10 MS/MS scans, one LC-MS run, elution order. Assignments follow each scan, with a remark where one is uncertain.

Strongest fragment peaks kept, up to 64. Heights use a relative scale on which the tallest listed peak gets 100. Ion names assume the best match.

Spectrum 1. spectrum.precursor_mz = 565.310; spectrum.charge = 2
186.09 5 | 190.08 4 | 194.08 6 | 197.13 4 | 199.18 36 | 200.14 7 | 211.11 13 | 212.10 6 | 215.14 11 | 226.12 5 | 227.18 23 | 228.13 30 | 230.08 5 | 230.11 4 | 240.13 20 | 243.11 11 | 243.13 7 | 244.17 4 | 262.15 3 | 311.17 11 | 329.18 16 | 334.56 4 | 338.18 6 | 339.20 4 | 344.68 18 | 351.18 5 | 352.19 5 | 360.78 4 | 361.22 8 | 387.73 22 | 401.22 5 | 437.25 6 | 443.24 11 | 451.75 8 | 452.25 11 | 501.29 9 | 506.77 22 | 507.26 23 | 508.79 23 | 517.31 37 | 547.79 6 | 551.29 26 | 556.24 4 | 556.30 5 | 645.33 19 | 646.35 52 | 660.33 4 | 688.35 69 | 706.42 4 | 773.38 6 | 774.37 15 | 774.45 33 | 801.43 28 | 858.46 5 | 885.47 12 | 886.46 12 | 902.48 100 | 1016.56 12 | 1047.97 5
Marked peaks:
m/z 338.18: y2+
m/z 437.25: y3+
m/z 551.29: y4+
m/z 688.35: y5+
m/z 344.68: y5++
m/z 801.43: y6+
m/z 401.22: y6++
m/z 902.48: y7+
m/z 451.75: y7++
m/z 228.13: b2+
m/z 329.18: b3+
m/z 506.77: y8-H2O++
m/z 507.26: y8-NH3++
m/z 211.11: b2-NH3+
m/z 311.17: b3-H2O+
m/z 200.14: a2+
m/z 556.30: p-H2O++
m/z 197.13: TI-H2O internal
m/z 212.10: QT-H2O internal
m/z 215.14: TI internal
m/z 230.11: QT internal
m/z 351.18: HNV internal
m/z 352.19: TIH internal
Possible sequences: {"VQTIHNVYR": 0.99}
Calculated monoisotopic mass: 1128.6040 Da; Protein's organism: Chlorobaculum tepidum; Termini: one end was not made by the enzyme

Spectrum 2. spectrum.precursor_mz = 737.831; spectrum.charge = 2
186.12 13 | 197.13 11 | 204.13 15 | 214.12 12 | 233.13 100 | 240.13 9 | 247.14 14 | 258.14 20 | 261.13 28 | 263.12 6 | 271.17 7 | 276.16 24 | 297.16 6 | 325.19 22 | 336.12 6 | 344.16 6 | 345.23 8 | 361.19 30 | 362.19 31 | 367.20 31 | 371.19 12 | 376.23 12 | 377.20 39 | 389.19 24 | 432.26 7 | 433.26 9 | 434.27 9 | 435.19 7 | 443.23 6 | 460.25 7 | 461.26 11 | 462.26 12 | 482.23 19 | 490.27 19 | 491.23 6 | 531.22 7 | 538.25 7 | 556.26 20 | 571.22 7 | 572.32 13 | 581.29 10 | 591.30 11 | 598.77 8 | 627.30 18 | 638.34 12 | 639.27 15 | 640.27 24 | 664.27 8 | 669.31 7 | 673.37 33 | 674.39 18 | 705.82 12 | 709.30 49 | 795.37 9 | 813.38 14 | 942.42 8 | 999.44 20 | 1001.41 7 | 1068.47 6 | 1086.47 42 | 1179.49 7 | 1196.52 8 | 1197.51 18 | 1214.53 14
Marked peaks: -
Possible sequences: not identified

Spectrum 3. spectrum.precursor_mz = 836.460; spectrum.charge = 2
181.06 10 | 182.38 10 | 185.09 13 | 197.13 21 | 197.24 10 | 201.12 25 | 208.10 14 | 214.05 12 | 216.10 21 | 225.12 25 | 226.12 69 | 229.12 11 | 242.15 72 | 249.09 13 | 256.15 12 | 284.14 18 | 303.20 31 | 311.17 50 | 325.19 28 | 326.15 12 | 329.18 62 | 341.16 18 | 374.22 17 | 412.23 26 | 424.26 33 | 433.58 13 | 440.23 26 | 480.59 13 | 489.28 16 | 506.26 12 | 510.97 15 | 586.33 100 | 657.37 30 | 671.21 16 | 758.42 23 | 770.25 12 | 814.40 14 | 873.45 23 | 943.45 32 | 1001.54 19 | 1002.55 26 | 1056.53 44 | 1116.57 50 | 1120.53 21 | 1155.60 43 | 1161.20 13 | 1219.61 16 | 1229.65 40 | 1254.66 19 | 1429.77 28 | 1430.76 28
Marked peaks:
m/z 303.20: y3+
m/z 489.28: y4+
m/z 586.33: y5+
m/z 657.37: y6+
m/z 758.42: y7+
m/z 873.45: y8+
m/z 1001.54: y9+
m/z 1116.57: y10+
m/z 1229.65: y11+
m/z 1429.77: y13+
m/z 242.15: b2+
m/z 329.18: b3+
m/z 225.12: b2-NH3+
m/z 311.17: b3-H2O+
m/z 424.26: b4-H2O+
m/z 201.12: SI internal
m/z 216.10: QS internal
m/z 229.12: LD internal
m/z 256.15: PW-CO internal
m/z 284.14: PW internal
m/z 341.16: PWG internal
m/z 440.23: PWGV internal
m/z 1002.55: y9+ isotope
m/z 1430.76: y13+ isotope
Possible sequences: {"IQSILDKDTAPWGVK as its M+1 isotope": 0.99}
Calculated monoisotopic mass: 1669.9039 Da; Protein's organism: Chlorobaculum tepidum

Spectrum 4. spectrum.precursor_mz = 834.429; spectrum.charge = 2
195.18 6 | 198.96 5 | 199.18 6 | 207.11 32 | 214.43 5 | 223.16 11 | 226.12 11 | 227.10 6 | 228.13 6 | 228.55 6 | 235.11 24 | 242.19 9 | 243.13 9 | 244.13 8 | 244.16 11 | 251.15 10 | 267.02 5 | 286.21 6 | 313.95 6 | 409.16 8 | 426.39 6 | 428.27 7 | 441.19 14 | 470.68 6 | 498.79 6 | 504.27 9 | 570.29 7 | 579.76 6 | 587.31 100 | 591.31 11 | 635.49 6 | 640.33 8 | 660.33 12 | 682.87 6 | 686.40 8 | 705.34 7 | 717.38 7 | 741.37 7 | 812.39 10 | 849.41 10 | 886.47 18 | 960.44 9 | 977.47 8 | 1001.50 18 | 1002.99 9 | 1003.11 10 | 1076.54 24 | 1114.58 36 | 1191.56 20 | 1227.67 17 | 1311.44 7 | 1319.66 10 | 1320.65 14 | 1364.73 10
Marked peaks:
m/z 587.31: y5+
m/z 849.41: y7+
m/z 977.47: y8+
m/z 1076.54: y9+
m/z 1191.56: y10+
m/z 1319.66: y11+
m/z 660.33: y11++
m/z 235.11: b2+
m/z 591.31: b5+
m/z 570.29: y5-NH3+
m/z 960.44: y8-NH3+
m/z 207.11: a2+
m/z 228.13: VQ internal
m/z 242.19: IK internal
m/z 244.13: KD internal
Possible sequences: {"SFIKDVQFDPVTDR as its M+1 isotope": 0.99}
Calculated monoisotopic mass: 1665.8362 Da; Protein's organism: Chlorobaculum tepidum

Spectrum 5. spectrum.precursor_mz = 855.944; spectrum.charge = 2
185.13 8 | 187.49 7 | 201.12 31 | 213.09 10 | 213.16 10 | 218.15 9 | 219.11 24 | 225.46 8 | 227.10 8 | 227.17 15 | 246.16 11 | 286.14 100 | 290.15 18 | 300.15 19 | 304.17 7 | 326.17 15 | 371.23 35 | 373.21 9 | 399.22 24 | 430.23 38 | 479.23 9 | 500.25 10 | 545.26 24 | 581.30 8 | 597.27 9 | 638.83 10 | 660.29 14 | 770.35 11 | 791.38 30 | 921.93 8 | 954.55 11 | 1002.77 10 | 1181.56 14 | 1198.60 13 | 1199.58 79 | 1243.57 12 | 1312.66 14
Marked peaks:
m/z 373.21: y3+
m/z 430.23: y4+
m/z 545.26: y5+
m/z 660.29: y6+
m/z 1199.58: y11+
m/z 1312.66: y12+
m/z 286.14: b3+
m/z 399.22: b4+
m/z 1181.56: y11-H2O+
m/z 371.23: a4+
m/z 213.09: PD internal
m/z 227.10: PE internal
m/z 227.17: II internal
m/z 300.15: ADI internal
m/z 326.17: IPD internal
Possible sequences: {"VADIIPDLTIDN[Deamidated]GPEK": 0.90}
Calculated monoisotopic mass: 1709.8723 Da; Protein's organism: Chlorobaculum tepidum

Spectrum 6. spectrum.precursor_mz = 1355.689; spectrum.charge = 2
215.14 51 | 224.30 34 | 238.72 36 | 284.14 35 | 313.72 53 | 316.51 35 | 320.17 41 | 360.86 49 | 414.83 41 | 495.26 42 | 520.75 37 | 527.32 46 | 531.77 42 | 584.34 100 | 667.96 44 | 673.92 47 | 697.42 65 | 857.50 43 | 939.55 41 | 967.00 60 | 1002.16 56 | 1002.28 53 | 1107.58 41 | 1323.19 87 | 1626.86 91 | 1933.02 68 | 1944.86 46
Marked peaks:
m/z 527.32: y5+
m/z 584.34: y6+
m/z 697.42: y7+
m/z 939.55: y9+
m/z 1626.86: y16+
m/z 215.14: b2+
m/z 1323.19: p-CH4SO++
Possible sequences: {"TLIM[Oxidation]STDPAHSLGDSLDIELGPSPVK as its M+1 isotope": 0.60}

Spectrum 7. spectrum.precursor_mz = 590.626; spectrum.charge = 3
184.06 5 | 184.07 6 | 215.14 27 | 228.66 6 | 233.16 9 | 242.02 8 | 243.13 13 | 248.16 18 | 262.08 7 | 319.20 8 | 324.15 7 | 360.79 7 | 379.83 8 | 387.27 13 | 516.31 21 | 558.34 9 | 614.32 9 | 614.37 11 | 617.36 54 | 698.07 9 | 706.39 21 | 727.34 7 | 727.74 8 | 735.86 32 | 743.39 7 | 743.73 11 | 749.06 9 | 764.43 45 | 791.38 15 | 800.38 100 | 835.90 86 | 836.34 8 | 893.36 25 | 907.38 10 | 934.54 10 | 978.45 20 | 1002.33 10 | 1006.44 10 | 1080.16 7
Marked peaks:
m/z 387.27: y3+
m/z 516.31: y4+
m/z 617.36: y5+
m/z 764.43: y6+
m/z 934.54: y8+
m/z 614.32: y11++
m/z 735.86: y13++
m/z 800.38: y14++
m/z 835.90: y15++
m/z 836.34: b8+
m/z 893.36: b9+
m/z 1006.44: b10+
m/z 727.34: y13-NH3++
m/z 791.38: y14-H2O++
m/z 978.45: a10+
m/z 215.14: EL-CO internal
m/z 243.13: EL internal
Possible sequences: {"VAENEAAEGLFTELVR plus a sodium ion in place of a proton (+21.982 Da), site not determined": 0.90}
Protein's organism: Chlorobaculum tepidum

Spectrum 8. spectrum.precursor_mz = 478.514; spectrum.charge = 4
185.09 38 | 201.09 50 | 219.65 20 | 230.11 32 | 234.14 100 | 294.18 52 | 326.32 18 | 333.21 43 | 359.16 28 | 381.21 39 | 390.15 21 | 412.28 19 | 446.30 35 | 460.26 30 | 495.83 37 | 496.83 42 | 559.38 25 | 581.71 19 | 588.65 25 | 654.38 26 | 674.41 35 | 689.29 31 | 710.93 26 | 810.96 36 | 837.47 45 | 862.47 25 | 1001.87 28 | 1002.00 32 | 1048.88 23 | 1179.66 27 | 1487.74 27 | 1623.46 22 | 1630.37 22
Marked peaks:
m/z 234.14: y2+
m/z 333.21: y3+
m/z 446.30: y4+
m/z 559.38: y5+
m/z 674.41: y6+
m/z 837.47: y7+
m/z 1179.66: y10+
m/z 654.38: y11++
m/z 710.93: y12++
m/z 810.96: y14++
m/z 588.65: b16+++
m/z 460.26: y8-NH3++
m/z 201.09: AE internal
m/z 230.11: SAA internal
m/z 359.16: SAAE internal
Possible sequences: {"MSAAEIKDKVYDIIVSK as its M+1 isotope": 0.99}
Calculated monoisotopic mass: 1909.0231 Da; Protein's organism: Chlorobaculum tepidum

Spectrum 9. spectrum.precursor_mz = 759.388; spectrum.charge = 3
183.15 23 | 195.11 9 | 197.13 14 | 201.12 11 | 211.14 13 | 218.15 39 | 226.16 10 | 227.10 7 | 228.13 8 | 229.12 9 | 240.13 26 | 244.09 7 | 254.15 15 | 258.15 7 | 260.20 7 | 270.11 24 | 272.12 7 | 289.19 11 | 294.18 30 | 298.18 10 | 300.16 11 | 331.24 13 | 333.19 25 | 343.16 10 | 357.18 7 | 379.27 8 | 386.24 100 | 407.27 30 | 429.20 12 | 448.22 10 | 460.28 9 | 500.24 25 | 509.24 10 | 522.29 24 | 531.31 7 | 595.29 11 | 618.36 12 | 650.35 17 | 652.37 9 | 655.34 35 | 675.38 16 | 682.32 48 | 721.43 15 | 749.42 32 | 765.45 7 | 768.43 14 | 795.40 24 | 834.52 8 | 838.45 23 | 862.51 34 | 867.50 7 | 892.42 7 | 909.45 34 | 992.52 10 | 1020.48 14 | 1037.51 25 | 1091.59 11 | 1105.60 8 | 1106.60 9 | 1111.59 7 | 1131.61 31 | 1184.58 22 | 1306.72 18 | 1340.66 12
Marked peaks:
m/z 333.19: y3+
m/z 448.22: y4+
m/z 595.29: y5+
m/z 682.32: y6+
m/z 795.40: y7+
m/z 909.45: y8+
m/z 1037.51: y9+
m/z 1184.58: y10+
m/z 1340.66: y12+
m/z 675.38: b7+
m/z 838.45: b8+
m/z 992.52: b10+
m/z 1091.59: b11+
m/z 892.42: y8-NH3+
m/z 1020.48: y9-NH3+
m/z 254.15: PGV internal
Possible sequences: {"GYKLAAAYPGVFQNLSFDSAR as its M+1 isotope": 0.99}
Calculated monoisotopic mass: 2274.1433 Da; Protein's organism: Chlorobaculum tepidum

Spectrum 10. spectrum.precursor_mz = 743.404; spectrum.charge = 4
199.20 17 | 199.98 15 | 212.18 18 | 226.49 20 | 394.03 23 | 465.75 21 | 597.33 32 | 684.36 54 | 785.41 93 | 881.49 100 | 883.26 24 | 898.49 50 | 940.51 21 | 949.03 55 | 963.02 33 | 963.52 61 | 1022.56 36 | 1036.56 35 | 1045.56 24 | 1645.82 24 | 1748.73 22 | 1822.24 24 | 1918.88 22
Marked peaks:
m/z 597.33: y4+
m/z 684.36: y5+
m/z 785.41: y6+
m/z 898.49: y7+
m/z 1045.56: y8+
m/z 881.49: b16++
m/z 963.02: b17++
m/z 1036.56: b18++
m/z 963.52: b17++ isotope
Possible sequences: {"VTGAEIPWRRPIASLNYFLTSHVWR as its M+1 isotope": 0.90}
Calculated monoisotopic mass: 2968.5824 Da; Protein's organism: Chlorobaculum tepidum

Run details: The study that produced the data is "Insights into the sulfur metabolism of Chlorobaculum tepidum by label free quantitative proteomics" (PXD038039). The biological material was derived from Chlorobaculum tepidum TLS. Conditions of this sample: material: whole cell lysate; time: 40 hours post incubation. Digestion protease: trypsin. Peptides were fragmented with HCD.